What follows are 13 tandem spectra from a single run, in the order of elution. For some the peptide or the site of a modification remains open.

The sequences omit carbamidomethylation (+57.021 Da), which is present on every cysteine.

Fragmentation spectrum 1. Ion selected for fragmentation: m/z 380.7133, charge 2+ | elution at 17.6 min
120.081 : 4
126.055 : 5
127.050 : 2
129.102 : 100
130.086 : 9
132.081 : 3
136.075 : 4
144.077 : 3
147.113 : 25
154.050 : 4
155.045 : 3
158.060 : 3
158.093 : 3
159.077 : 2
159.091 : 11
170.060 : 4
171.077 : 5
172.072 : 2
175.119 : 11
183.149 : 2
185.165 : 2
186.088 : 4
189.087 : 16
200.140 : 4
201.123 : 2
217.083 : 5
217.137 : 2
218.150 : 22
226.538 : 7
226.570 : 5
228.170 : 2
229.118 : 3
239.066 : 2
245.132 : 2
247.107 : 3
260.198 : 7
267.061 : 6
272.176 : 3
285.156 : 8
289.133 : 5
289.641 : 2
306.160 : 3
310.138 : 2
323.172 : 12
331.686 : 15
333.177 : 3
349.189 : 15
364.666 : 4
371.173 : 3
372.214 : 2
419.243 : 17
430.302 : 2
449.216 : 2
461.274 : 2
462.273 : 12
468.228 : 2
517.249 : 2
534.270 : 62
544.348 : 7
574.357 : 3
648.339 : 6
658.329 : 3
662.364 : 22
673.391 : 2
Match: SENAVIK [high]
Elemental formula: C32H57N9O12
Organism: Fervidobacterium pennivorans
Stretches of unproven order: A4-V5
Interpreted peaks: y1-H2O 129.10, y1 147.11, a2 189.09, y1-NH3 130.09, y2 260.20, y5 544.35, b2 217.08, y4 430.30, y6 673.39

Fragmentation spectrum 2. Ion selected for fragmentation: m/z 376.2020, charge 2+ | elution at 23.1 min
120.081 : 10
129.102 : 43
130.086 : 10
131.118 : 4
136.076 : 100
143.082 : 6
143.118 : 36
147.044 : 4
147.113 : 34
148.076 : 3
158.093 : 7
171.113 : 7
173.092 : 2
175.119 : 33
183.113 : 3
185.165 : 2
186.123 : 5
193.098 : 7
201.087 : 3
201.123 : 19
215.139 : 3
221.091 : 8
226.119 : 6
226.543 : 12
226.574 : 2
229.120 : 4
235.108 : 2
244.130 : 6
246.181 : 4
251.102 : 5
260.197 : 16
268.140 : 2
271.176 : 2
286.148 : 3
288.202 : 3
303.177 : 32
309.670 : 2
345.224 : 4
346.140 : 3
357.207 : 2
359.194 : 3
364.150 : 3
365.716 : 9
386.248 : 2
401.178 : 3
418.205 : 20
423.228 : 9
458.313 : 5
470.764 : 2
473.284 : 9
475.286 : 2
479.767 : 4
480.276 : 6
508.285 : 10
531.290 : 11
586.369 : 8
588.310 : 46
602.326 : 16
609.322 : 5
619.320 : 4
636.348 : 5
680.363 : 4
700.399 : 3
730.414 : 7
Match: AAESFVK [high]
Elemental formula: C34H54N8O11
Organism: Fervidobacterium pennivorans
Stretches of unproven order: S4-F5
Interpreted peaks: y1-H2O 129.10, y1 147.11, y1-NH3 130.09, F immonium 120.08, y4 480.28, b2 143.08, a3 244.13, y5 609.32, y6 680.36, y2 246.18

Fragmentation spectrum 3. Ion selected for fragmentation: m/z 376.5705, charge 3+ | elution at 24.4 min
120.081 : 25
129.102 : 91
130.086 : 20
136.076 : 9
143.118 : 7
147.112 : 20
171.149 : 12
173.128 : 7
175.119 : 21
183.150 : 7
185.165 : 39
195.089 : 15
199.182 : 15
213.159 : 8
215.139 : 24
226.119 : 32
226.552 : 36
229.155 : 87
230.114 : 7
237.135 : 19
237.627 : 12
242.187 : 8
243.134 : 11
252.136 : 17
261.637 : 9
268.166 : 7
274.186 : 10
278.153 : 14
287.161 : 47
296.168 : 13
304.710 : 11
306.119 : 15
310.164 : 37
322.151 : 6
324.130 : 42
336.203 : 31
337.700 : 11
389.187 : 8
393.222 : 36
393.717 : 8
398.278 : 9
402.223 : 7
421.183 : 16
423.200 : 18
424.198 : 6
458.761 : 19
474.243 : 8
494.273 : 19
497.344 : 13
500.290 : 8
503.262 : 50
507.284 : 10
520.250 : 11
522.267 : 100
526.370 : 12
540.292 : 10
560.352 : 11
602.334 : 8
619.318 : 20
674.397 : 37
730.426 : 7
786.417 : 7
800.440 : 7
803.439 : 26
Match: KGVIKVPQMK [high]
Elemental formula: C51H94N14O12S
Organism: Fervidobacterium pennivorans
Stretches of unproven order: K1-I4, P7-Q8
Interpreted peaks: y1-H2O 129.10, y4 503.26, y1 147.11, y1-NH3 130.09, y4++ 252.14, y2 278.15, b5 526.37, b6-NH3++ 304.71, b4 398.28, y5 602.33, y3-NH3 389.19, b3-NH3 268.17, y6 730.43

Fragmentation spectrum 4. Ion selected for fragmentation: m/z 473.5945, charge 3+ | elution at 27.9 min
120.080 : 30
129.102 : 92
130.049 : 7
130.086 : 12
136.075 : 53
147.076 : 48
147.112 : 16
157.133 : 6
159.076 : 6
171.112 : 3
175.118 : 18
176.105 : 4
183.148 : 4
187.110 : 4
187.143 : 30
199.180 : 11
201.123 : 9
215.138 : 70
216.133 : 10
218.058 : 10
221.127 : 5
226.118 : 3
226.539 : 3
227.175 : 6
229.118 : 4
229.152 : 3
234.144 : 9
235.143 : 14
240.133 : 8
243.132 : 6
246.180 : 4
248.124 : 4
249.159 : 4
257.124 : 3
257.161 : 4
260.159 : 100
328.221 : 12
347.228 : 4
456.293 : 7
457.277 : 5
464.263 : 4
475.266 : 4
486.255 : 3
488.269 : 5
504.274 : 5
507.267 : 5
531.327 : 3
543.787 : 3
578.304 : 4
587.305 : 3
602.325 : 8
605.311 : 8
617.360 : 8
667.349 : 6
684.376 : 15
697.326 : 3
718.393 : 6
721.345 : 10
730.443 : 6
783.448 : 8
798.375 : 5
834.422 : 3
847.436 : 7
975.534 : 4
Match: SKVEKEIEEISK [high]
Elemental formula: C61H107N15O23
Organism: Fervidobacterium pennivorans
Stretches of unproven order: S1-K2, V3-E4
Interpreted peaks: y1-H2O 129.10, y1 147.11, y1-NH3 130.09, b2 216.13, y2 234.14, y10++ 602.33, y5 605.31, y7 847.44, y6 718.39, y8++ 488.27, y3 347.23, y8 975.53, y9-H2O++ 543.79, y5-H2O 587.31

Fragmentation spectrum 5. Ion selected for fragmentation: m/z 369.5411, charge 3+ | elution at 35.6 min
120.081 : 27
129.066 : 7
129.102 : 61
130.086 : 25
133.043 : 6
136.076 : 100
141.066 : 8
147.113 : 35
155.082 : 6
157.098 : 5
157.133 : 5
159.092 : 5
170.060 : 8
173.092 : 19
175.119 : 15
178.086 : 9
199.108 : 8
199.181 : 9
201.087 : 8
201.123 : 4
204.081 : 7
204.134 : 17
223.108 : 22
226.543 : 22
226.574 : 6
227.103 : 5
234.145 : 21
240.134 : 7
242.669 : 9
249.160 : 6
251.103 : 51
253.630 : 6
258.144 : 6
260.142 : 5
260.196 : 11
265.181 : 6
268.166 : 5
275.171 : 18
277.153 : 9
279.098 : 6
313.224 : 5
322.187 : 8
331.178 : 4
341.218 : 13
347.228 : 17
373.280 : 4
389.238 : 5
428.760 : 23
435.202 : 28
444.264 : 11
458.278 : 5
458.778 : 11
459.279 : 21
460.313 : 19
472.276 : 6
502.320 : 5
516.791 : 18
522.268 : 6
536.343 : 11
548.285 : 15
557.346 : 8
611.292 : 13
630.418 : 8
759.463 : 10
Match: YSPEKLLEK [very high]
Elemental formula: C51H83N11O16
Organism: Fervidobacterium pennivorans
Stretches of unproven order: L7-E8
Interpreted peaks: Y immonium 136.08, y1-H2O 129.10, b2 251.10, y1 147.11, y1-NH3 130.09, y7++ 428.76, a2 223.11, y6 759.46, y5 630.42, y8++ 472.28, y2-H2O 258.14, y3 389.24, y4 502.32
Probable co-eluting peptide: MKAIILCAGK, charge 3, m/z 368.88; its peaks: y2 204.13, b2 260.14, y3 275.17, b3 331.18, y4 435.20, b4 444.26, y5 548.29, b5 557.35

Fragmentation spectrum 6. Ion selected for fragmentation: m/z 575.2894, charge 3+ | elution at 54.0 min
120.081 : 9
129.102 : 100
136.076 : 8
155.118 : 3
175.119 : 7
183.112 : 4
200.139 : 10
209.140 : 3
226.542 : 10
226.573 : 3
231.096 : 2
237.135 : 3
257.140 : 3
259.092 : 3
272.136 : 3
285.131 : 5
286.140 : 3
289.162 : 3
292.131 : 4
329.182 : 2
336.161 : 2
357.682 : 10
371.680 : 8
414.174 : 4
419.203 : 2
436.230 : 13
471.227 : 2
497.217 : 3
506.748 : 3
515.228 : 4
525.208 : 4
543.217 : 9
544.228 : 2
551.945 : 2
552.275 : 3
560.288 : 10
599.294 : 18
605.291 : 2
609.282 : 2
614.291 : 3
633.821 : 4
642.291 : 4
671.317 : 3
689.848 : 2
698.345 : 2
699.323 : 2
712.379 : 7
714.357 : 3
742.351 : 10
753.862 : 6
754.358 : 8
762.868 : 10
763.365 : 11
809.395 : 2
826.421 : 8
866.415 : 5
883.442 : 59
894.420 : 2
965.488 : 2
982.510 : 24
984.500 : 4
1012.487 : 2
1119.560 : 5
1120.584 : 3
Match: AKEEFHVGNLYFNR [very high]
Elemental formula: C79H114N22O22
Organism: Fervidobacterium pennivorans
Stretches of unproven order: A1-K2
Interpreted peaks: y7 883.44, y8 982.51, y4 599.29, y3 436.23, y12++ iso1 763.37, y9++ 560.29, b2 200.14, b6 742.35, y12++ 762.87, EEFH internal 543.22, F immonium 120.08, b6++ 371.68, y12-NH3++ 754.36, y6 826.42, Y immonium 136.08, y5 712.38, y1 175.12, y12-H2O++ 753.86, y9 1119.56, y7-NH3 866.42, EFH internal 414.17, b2-NH3 183.11, y10++ 633.82, EE internal 259.09, HV internal 237.14, y2-NH3 272.14, HV-CO internal 209.14, a6 714.36, b9++ 506.75, y2 289.16, b5 605.29, y8-NH3 965.49, y11++ 698.35, b3 329.18, b9 1012.49, y6-NH3 809.40, y3-NH3 419.20, EE-CO internal 231.10

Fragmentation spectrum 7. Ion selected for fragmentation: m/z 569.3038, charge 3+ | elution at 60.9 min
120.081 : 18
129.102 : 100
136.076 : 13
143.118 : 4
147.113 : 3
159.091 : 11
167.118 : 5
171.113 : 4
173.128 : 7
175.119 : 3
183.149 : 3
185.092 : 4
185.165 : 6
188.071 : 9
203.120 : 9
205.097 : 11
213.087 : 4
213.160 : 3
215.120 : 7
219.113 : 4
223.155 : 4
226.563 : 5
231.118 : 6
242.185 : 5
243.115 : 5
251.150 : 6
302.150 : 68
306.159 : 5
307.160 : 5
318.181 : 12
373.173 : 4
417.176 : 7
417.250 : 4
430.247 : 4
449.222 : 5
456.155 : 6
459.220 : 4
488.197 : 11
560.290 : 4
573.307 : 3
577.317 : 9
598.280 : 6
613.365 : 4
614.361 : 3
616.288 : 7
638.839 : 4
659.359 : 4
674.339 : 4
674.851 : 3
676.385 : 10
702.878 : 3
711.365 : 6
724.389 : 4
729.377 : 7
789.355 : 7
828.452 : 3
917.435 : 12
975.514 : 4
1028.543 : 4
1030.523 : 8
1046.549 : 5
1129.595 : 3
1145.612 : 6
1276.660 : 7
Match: MVAFVLKDEKDPWK [high]; else MVAFVKLDEKDPWK [very low]
These differ by one swap of neighbours.
Elemental formula: C80H124N18O21S
Organism: Fervidobacterium pennivorans
Stretches of unproven order: M1-V2, V5-K7, D8-D11, P12-W13
Interpreted peaks (top candidate): y1-H2O 129.10, b3 302.15, F immonium 120.08, y7 917.44, VAF internal 318.18, W immonium 159.09, DEKD internal 488.20, a2 203.12, b11 1276.66, b2 231.12, b4 449.22, b11++ 638.84, y7++ 459.22, KDE internal 373.17, VAFV internal 417.25, y3 430.25, y11++ 702.88, y1 147.11

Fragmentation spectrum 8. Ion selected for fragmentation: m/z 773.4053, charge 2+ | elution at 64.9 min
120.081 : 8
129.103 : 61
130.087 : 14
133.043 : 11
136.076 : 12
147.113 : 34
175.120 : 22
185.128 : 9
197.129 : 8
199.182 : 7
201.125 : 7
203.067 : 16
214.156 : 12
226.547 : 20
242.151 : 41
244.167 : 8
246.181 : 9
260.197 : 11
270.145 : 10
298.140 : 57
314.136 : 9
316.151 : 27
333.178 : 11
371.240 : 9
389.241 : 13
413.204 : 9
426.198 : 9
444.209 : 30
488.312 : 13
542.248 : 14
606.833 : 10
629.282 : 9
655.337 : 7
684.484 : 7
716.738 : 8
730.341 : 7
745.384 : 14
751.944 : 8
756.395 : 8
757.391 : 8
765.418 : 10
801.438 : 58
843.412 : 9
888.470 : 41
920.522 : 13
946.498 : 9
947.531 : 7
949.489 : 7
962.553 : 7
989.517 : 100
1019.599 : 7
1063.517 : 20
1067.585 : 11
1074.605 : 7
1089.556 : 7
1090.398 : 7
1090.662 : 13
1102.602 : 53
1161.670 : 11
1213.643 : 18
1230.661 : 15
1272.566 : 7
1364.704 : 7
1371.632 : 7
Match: DSIQITSPSEVELK [low]; else DSIQITSPSEVEIK [low]
These differ only by I and L, which have the same mass.
Interpreted peaks (top candidate): y9 989.52, y1-H2O 129.10, y7 801.44, b3-H2O 298.14, y10 1102.60, y8 888.47, IQ internal 242.15, y1 147.11, b4 444.21, b3 316.15, y11-NH3 1213.64, b2 203.07, y11 1230.66, PSEVE internal 542.25, y1-NH3 130.09, y4 488.31, y3 389.24, IQ-CO internal 214.16, y2 260.20, y11-H2O++ 606.83, PSEV internal 413.20, b4-H2O 426.20, PSE internal 314.14, SI internal 201.13

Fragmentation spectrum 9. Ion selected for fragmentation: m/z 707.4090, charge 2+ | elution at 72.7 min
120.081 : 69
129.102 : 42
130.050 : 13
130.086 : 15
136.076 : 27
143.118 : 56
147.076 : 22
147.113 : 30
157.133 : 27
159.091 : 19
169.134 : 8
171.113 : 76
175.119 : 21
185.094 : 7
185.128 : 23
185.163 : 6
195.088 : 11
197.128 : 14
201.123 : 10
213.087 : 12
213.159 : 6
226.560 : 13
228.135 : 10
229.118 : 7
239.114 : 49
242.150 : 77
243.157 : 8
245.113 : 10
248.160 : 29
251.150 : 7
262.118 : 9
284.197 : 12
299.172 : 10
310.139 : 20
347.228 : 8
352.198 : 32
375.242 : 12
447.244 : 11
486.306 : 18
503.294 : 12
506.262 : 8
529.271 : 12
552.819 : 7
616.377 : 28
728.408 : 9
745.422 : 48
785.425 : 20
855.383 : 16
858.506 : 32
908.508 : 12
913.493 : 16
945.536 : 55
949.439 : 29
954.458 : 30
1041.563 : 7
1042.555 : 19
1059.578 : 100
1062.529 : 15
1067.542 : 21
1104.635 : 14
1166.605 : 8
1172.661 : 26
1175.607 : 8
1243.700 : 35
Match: AVALNSLELQSLR [very high]
Elemental formula: C61H108N18O20
Organism: Fervidobacterium pennivorans
Stretches of unproven order: A1-V2, Q10-L12
Interpreted peaks: y9 1059.58, b3 242.15, b2 171.11, a2 143.12, y8 945.54, y6 745.42, y11 1243.70, y7 858.51, y5 616.38, AL-CO internal 157.13, y10 1172.66, AL internal 185.13, y1 175.12, y9-NH3 1042.56, y4 503.29, SL internal 201.12, ALN internal 299.17, LN internal 228.14, y9-H2O 1041.56
Probable co-eluting peptide: LGILSGM[+15.9949]PDGTFQGNQPLTR, charge 3, m/z 706.69; its peaks: b3 284.20, y4 486.31, y6 728.41, b8 785.43

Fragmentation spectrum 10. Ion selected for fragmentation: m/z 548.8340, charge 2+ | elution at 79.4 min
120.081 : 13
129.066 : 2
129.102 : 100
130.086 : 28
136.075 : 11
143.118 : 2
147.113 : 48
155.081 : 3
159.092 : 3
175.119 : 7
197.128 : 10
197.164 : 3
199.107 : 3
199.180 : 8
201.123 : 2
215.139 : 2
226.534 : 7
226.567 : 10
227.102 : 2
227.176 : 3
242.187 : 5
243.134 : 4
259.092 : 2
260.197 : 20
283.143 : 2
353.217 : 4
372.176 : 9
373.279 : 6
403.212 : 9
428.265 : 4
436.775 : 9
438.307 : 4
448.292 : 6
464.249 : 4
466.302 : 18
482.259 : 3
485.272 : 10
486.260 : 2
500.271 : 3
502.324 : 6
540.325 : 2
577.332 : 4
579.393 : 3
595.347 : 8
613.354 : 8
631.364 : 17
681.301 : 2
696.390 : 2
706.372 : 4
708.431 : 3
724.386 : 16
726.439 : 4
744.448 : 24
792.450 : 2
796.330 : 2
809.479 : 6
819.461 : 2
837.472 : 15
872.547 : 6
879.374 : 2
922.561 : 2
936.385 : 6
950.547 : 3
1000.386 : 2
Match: [-17.0265]-QIKLEEILK [very high]
Elemental formula: C51H89N11O15
Organism: Fervidobacterium pennivorans
Stretches of unproven order: Q1-I2
Interpreted peaks: y1-H2O 129.10, y1 147.11, y1-NH3 130.09, y6 744.45, y2 260.20, b4 466.30, y5 631.36, b6 724.39, b7 837.47, a2 197.13, y7++ 436.78, LEE internal 372.18, y5-H2O 613.35, b5 595.35, IL-CO internal 199.18, y4 502.32, a7 809.48, b4-H2O 448.29, y7 872.55, y3 373.28, y2-H2O 242.19, LE internal 243.13, b3 353.22, y7-NH3++ 428.27, y6-H2O 726.44, b5-H2O 577.33, b6-H2O 706.37, a4 438.31, b8 950.55, KLEE internal 500.27, IL internal 227.18, LE-CO internal 215.14, b7-H2O 819.46, a8 922.56, p-NH3++ 540.33, EE internal 259.09, a6 696.39

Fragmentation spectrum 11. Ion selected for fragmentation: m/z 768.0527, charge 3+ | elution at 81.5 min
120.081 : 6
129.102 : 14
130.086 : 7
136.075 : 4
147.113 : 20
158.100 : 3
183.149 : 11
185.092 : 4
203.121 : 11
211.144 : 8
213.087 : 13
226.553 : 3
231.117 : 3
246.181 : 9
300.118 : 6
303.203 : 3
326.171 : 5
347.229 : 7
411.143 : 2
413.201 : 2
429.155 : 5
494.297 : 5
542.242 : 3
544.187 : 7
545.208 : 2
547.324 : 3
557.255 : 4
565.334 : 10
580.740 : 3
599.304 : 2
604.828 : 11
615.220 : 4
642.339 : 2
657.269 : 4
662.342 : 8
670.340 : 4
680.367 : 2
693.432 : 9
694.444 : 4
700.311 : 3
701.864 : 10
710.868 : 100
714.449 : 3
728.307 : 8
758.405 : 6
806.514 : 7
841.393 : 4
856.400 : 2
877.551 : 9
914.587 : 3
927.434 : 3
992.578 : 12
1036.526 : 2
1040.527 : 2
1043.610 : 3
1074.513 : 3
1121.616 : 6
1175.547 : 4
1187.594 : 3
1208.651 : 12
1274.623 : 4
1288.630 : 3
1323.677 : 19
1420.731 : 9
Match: MVGFCHGHYAVESLANLIGVK [high]
Elemental formula: C103H160N28O28S2
Organism: Fervidobacterium pennivorans
Stretches of unproven order: M1-V2, G3-A10, E12-L14, A15-I18
Interpreted peaks: y1 147.11, y1-H2O 129.10, a2 203.12, y2 246.18, y1-NH3 130.09, F immonium 120.08, Y immonium 136.08, y10 1043.61, b10++ 580.74, y7 714.45, b2 231.12, y3 303.20, y19++ 1036.53

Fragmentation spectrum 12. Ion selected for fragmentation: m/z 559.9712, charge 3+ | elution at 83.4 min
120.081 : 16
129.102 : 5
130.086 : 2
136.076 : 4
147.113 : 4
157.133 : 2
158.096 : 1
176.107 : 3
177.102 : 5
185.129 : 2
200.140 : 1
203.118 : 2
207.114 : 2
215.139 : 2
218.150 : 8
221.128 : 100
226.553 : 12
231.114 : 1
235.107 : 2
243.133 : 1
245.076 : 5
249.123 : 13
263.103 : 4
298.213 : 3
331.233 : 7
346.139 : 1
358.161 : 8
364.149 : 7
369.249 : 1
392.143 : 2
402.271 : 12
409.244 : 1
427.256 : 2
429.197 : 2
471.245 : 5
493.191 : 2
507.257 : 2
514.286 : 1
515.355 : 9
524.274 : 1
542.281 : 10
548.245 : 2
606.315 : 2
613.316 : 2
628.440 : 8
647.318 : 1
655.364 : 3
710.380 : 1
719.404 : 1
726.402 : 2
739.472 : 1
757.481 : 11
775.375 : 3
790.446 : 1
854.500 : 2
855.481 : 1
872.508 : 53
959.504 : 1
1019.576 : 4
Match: ERFDVQLAIVSAMAK [high]
Elemental formula: C74H124N20O22S
Organism: Fervidobacterium pennivorans
Stretches of unproven order: E1-D4, I9-V10, S11-M13
Interpreted peaks: F immonium 120.08, y2 218.15, b8-H2O++ 471.25, y1-H2O 129.10, y1 147.11, b6 775.38, b4 548.25, y1-NH3 130.09, y5 507.26, b5 647.32, y2-H2O 200.14, y7 719.40, y8 790.45, b8 959.50
Probable co-eluting peptide: TFDELIALAK, charge 2, m/z 560.81; its peaks: b2 249.12, y3 331.23, b3 364.15, y4 402.27, b4 493.19, y5 515.36, y6 628.44, y7 757.48, y8 872.51, y9 1019.58

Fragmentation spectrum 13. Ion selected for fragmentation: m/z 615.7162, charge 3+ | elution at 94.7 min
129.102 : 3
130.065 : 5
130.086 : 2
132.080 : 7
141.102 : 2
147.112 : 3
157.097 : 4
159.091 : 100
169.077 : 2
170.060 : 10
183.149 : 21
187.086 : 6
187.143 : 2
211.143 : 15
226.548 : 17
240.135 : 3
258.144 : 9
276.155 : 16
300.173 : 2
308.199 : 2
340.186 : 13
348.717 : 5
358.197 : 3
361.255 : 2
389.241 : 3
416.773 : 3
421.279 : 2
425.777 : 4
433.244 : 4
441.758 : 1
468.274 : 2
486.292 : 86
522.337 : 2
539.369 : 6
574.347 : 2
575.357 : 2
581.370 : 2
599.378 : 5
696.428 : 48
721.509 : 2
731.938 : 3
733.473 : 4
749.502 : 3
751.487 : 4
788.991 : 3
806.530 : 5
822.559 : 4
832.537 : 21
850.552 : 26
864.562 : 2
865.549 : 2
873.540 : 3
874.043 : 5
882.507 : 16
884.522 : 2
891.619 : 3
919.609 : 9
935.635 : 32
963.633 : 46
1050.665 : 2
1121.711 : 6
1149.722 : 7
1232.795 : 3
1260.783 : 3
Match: VGLLRPITIWPIPIEK [very high]
Elemental formula: C90H149N21O20
Organism: Fervidobacterium pennivorans
Stretches of unproven order: P6-I7
Interpreted peaks: W immonium 159.09, y4 486.29, y6 696.43, b9 963.63, a9 935.64, b8 850.55, PI-CO internal 183.15, b8-H2O 832.54, y7 882.51, y2 276.16, PI internal 211.14, PIE internal 340.19, y2-H2O 258.14, b10 1149.72, b5 539.37, a10 1121.71, y15++ iso1 874.04, y5 599.38, y6++ 348.72, a8 822.56, y7-NH3++ 433.24, b8++ 425.78, b2 157.10, y1 147.11, b7 749.50, b8-H2O++ 416.77, a2 129.10, y3 389.24, y15++ 873.54, y12++ 731.94, PIPI internal 421.28, PIP internal 308.20, a7 721.51, b5-NH3 522.34, b10++ 575.36, y5-H2O 581.37, IW internal 300.17, y1-NH3 130.09, y4-H2O 468.27, y7++ 441.76

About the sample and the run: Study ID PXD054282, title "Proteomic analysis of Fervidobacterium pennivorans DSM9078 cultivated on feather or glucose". Source organism: Fervidobacterium pennivorans DSM 9078. Sample conditions: strain: DSM 9078; genome: CP003260. The protease used was trypsin. The measurements were made on Orbitrap Exploris 480.